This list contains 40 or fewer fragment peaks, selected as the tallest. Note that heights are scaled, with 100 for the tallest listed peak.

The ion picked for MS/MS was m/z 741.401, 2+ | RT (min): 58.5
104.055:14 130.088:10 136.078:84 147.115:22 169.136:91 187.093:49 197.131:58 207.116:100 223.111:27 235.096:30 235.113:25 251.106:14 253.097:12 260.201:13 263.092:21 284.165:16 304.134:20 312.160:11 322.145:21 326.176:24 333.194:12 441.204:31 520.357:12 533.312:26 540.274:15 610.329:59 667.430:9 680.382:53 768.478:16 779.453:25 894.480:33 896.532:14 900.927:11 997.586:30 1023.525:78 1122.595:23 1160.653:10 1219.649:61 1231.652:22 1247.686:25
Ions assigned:
y1: 147.115
y2: 260.201
y4: 520.357
y5: 667.430
y6: 768.478
y7: 896.532
y8: 997.586
y9: 1160.653
y10: 1247.686
b2: 235.113
b3: 322.145
y1-NH3: 130.088
b3-H2O: 304.134
a2: 207.116
Y immonium: 136.078
Leading candidate: AYSYTQTFFLIK (prob. 0.99)
Modified residues: none; Calculated mass: 1480.7602 Da; Matched intensity: 34%; Cleavages seen: 9 of 11; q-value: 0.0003

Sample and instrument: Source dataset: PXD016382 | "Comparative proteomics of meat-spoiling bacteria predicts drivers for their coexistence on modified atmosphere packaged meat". Recorded for this sample: material: bacterial cells; medium: meat simulation medium; time: exponential growth phase. Proteins were subjected to digestion with trypsin. Spectra were recorded on Q Exactive HF-X using HCD fragmentation.